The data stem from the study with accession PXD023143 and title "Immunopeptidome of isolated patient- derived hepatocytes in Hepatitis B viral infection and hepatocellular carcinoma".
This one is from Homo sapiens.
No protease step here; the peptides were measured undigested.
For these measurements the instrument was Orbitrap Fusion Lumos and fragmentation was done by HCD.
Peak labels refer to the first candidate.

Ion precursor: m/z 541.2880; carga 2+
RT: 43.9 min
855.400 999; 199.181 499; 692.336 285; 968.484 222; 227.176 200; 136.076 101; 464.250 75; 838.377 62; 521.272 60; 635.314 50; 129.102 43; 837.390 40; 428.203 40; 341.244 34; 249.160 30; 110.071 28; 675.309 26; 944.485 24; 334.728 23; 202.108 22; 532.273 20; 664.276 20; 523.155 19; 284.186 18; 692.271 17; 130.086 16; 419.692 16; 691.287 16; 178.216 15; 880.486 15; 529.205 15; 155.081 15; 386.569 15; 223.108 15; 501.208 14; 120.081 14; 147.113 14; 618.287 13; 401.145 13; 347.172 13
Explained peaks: 147.113 (y1 +K), 464.250 (y4 +PGY), 521.272 (y5 +G), 635.314 (y6 +N), 692.336 (y7 +G), 855.400 (y8 +Y), 428.203 (y8++), 968.484 (y9 +L), 227.176 (b2 +IL), 129.102 (y1-H2O), 130.086 (y1-NH3), 618.287 (y6-NH3), 675.309 (y7-NH3), 838.377 (y8-NH3), 419.692 (y8-NH3++), 199.181 (a2), 155.081 (internal-GP), 136.076 (Imm-Y)
Best candidate: ILYGNGPGYK (prob. 99%)
Modified residues: none | Calculated monoisotopic mass: 1080.5604 Da | Neutral mass: 1080.561 Da | Order not shown by the fragments: P7-Y9